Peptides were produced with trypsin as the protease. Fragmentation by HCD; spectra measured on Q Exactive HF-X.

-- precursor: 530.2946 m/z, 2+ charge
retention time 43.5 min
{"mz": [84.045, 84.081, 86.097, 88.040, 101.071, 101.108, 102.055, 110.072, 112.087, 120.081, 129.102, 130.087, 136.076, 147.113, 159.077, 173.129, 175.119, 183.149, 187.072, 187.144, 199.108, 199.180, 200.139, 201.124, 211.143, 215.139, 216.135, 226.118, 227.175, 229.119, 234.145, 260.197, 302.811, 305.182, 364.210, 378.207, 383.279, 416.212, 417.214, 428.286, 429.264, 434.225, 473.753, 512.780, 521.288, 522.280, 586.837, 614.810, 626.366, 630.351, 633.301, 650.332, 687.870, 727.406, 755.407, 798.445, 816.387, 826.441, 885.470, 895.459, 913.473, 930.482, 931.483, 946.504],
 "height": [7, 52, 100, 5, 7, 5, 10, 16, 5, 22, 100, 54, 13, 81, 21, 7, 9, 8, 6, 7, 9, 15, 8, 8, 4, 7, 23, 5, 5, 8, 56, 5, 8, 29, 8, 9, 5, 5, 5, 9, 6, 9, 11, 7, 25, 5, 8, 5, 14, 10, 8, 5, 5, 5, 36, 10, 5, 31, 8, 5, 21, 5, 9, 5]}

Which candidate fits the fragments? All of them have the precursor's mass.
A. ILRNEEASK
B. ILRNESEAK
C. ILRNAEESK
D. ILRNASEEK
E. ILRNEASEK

A = ILRNEEASK.

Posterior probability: 0.99
Assignments:
m/z 86.097: Imm-L/I
m/z 129.102: y1-H2O
m/z 147.113: y1
m/z 234.145: y2
m/z 130.087: y1-NH3
m/z 84.081: Imm-K-NH3
m/z 755.407: b6
m/z 826.441: b7
m/z 305.182: y3
m/z 521.288: prec-H2O^2+
m/z 216.135: y2-H2O
m/z 913.473: b8
m/z 159.077: int(AS)
m/z 199.180: a2
m/z 626.366: b5
m/z 473.753: y8^2+
m/z 798.445: a7
m/z 102.055: Imm-E
m/z 378.207: b6^2+
m/z 434.225: y4
m/z 84.045: Imm-E-H2O
m/z 895.459: b8-H2O
m/z 727.406: a6
m/z 383.279: b3
m/z 101.108: Imm-K
m/z 227.175: b2
m/z 816.387: y7-NH3
m/z 417.214: y7^2+
m/z 416.212: y4-H2O
m/z 112.087: Imm-R-NH3
m/z 946.504: y8